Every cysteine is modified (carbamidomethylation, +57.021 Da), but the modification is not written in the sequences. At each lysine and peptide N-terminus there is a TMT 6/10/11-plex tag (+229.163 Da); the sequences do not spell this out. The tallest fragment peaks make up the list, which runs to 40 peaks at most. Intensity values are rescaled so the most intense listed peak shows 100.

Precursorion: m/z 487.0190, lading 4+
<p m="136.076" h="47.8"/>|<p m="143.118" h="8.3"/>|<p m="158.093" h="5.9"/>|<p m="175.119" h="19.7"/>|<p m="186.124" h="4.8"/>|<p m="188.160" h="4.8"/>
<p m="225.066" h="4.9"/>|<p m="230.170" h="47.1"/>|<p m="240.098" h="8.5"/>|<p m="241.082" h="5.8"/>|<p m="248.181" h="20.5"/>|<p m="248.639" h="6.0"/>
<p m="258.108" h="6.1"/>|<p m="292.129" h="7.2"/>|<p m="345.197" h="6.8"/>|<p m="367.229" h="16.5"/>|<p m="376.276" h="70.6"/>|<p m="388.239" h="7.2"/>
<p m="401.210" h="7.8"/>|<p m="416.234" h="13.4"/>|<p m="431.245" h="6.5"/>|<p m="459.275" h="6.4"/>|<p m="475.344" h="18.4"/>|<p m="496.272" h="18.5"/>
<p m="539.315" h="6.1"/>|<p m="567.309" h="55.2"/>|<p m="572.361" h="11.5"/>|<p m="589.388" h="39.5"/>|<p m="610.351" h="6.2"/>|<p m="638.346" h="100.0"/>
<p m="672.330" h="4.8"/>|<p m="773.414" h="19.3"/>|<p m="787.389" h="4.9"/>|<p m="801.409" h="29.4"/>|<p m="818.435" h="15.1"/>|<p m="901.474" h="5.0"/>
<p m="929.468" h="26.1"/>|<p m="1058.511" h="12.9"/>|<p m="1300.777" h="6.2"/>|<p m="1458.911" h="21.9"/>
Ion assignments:
376.276 y1 +K
475.344 y2 +V
589.388 y3 +N
367.229 b1 +H
496.272 b2 +E
248.639 b2(2+)
567.309 b3 +A
638.346 b4 +A
801.409 b5 +Y
401.210 b5(2+)
929.468 b6 +Q
1058.511 b7 +E
572.361 y3-NH3
539.315 a3
610.351 a4
773.414 a5
901.474 a6
240.098 int(QE-H2O)
258.108 int(QE)
292.129 int(YQ)
136.076 Y immonium
230.170 tag ion
Best candidate: HEAAYQEQGINVK
Match confidence: high, 99%
Close rivals: -
Mods: only the fixed ones
Formula: C80[13C]8H139N21[15N]2O26
Calculated mass: 1944.0471 Da
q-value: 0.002

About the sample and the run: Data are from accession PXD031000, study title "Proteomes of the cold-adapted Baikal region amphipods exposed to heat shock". Recorded for this sample: organism: Eulimnogammarus verrucosus; material: whole body; mixed conditions: heat shock (24.6 °C, 24 h), control 6 °C before and after exposition, pooled reference. Proteins were cut into peptides with trypsin. Spectra from Q Exactive. Fragments with a clear isotope pattern were recalculated as singly charged ions.